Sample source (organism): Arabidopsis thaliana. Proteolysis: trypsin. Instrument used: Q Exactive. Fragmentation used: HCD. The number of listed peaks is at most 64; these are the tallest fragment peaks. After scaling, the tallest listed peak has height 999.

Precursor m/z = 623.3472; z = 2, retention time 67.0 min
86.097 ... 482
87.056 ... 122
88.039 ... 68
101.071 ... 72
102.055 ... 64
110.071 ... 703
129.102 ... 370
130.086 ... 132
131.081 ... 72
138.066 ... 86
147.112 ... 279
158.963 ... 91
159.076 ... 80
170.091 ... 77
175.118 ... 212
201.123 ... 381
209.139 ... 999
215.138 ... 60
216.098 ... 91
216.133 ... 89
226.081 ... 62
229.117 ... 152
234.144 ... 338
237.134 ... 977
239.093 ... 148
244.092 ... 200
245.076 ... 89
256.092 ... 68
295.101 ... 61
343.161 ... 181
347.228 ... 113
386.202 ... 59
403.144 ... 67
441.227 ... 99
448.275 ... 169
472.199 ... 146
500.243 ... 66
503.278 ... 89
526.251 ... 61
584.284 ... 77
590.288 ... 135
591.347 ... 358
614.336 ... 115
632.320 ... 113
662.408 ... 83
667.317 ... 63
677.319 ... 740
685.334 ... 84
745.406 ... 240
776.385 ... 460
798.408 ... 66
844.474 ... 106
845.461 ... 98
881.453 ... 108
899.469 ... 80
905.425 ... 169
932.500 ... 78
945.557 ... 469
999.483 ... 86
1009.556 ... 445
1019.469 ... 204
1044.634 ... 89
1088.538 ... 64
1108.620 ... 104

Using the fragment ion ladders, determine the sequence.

The 2+ precursor ion, m/z 623.3472, has neutral mass 1244.680 Da.

In the y series, reading runs from the C-terminus and begins at water plus a proton (19.018):
y1 147.112: +128.094 = K
y2 234.144: +87.032 = S
y3 347.228: +113.084 = L/I
y4 448.275: +101.047 = T
y6 662.408: +214.133 = a gap that fits L/I + T (order open)
y ion 1009.556: +347.148 = unidentified residues
y ion 1108.620: +99.064 = V
MH+ - last y ion: 137.07 = H

b series, read from the N-terminus, beginning at a proton (1.007):
b2 237.134: +236.127 = a gap that fits H + V (order open)
b ion 584.284: +347.150 = unidentified residues
b ion 685.334: +101.050 = T
b ion 798.408: +113.074 = L/I
b ion 899.469: +101.061 = T
Delta (MH+ - H2O - last b): 328.21 = unidentified residues

Reading, N- to C-terminus: HV[gap 347.150]TLTLSK (unresolved stretches are given as masses). I and L are not distinguished.

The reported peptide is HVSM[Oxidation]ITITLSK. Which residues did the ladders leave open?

The gap of 347.150 is SM[Oxidation]I, calculated 347.151.
Its calculated mass is 1244.680 Da, and the precursor gives 1244.680.

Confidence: firm
Annotation: a(2) at 209.139; b(2) at 237.134; imm. H at 110.071; imm. L/I at 86.097; y(9)-64 at 945.557; y(9) at 1009.556; int LS at 201.123; y(1)-18 at 129.102; parent-64^2 at 591.347; y(2) at 234.144; y(1) at 147.112; y(4) at 448.275; y(1)-17 at 130.086; parent-18^2 at 614.336; y(3) at 347.228; b(8)-18 at 881.453; y(10) at 1108.620; b(8)-18^2 at 441.227; y(2)-18 at 216.133; b(6) at 685.334; y(6) at 662.408; b(8) at 899.469; b(5) at 584.284; b(7) at 798.408; b(6)-18 at 667.317; int IT at 215.138